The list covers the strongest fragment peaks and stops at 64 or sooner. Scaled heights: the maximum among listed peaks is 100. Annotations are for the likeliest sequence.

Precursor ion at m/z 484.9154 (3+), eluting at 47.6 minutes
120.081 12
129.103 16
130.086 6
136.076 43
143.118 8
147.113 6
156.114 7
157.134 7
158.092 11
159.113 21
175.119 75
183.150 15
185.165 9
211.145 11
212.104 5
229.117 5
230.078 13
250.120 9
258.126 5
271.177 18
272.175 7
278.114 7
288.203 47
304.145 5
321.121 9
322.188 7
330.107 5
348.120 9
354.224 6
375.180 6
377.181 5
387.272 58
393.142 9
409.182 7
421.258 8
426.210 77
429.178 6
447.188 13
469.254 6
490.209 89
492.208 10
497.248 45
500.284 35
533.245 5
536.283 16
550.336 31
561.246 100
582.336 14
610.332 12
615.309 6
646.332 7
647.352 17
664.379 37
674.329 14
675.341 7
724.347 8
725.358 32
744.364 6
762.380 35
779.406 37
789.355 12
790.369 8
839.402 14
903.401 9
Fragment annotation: 175.12 is y1 +R; 288.20 is y2 +I; 387.27 is y3 +V; 550.34 is y4 +Y; 664.38 is y5 +N; 779.41 is y6 +D; 304.15 is b2 +RM[+15.9949]; 375.18 is b3 +A; 490.21 is b4 +D; 561.25 is b5 +A; 674.33 is b6 +L; 789.36 is b7 +D; 903.40 is b8 +N; 158.09 is y1-NH3; 271.18 is y2-NH3; 647.35 is y5-NH3; 762.38 is y6-NH3; 426.21 is b4-CH4SO; 497.25 is b5-CH4SO; 610.33 is b6-CH4SO; 725.36 is b7-CH4SO; 839.40 is b8-CH4SO; 646.33 is a6; 229.12 is int. LD; 230.08 is int. DN; 250.12 is int. NY-CO; 278.11 is int. NY; 377.18 is int. NYV; 393.14 is int. DNY; 492.21 is int. DNYV; 136.08 is imm(Y)
Candidate peptides: {"RM[+15.9949]ADALDNYVIR": "high"}
PTMs: oxidation on M2
Calculated mass: 1451.7191 Da
Share of listed intensity explained: 74%
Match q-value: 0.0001
Stretches of unproven order: R1-M2

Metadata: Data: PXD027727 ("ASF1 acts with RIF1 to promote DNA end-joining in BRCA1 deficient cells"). Organism(s): Homo sapiens. Enzyme: trypsin. Instrument: Q Exactive HF; fragmentation: HCD.